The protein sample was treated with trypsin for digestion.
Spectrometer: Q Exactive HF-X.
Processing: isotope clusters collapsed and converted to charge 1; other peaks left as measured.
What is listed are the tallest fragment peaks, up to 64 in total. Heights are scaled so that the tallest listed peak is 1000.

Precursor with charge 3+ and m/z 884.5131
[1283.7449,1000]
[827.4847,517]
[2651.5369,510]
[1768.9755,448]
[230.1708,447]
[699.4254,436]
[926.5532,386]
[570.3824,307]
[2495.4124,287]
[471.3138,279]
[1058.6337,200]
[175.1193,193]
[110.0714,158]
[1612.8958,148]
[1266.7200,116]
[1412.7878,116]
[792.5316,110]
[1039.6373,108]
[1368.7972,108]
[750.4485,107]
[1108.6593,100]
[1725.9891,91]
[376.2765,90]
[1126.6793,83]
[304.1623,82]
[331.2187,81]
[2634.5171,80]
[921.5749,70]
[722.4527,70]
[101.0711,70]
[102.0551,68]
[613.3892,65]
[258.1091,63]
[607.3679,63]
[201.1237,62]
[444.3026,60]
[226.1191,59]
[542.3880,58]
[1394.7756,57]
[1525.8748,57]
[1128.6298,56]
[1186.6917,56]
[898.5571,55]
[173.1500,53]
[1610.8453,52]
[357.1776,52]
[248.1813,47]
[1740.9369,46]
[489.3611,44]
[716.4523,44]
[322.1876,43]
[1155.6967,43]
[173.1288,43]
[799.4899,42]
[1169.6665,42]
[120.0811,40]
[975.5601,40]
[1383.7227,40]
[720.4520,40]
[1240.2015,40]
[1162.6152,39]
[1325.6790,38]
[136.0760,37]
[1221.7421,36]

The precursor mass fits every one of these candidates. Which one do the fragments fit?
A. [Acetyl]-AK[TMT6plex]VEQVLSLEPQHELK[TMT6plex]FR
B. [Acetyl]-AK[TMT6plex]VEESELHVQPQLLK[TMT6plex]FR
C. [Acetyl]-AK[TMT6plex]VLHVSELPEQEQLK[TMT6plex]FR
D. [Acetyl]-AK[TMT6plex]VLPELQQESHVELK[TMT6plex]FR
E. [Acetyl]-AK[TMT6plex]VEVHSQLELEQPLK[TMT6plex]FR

(A)
In terms of matched b and y ions, the counts are 19 for A, 6 for B, 5 for C, 6 for D and 6 for E.

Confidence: 99%
Peak identities:
y8: 1283.7449
b5: 827.4847
precursor: 2651.5369
cleaved tag: 230.1708
b4: 699.4254
b6: 926.5532
b3: 570.3824
b2: 471.3138
y6: 1058.6337
y1: 175.1193
imm H: 110.0714
y11: 1612.8958
y8-NH3: 1266.7200
y9: 1412.7878
y4: 792.5316
b7: 1039.6373
b10: 1368.7972
b8-H2O: 1108.6593
y12: 1725.9891
b8: 1126.6793
y5: 921.5749
imm Q: 101.0711
imm E: 102.0551
internal EQ: 258.1091
internal LS: 201.1237
internal PQ: 226.1191
a3: 542.3880
y9-H2O: 1394.7756
y10: 1525.8748
y7: 1186.6917
a6: 898.5571
internal VEQ: 357.1776
y2: 322.1876
internal LS-CO: 173.1288
a5: 799.4899
y7-NH3: 1169.6665
imm F: 120.0811
b9-H2O: 1221.7421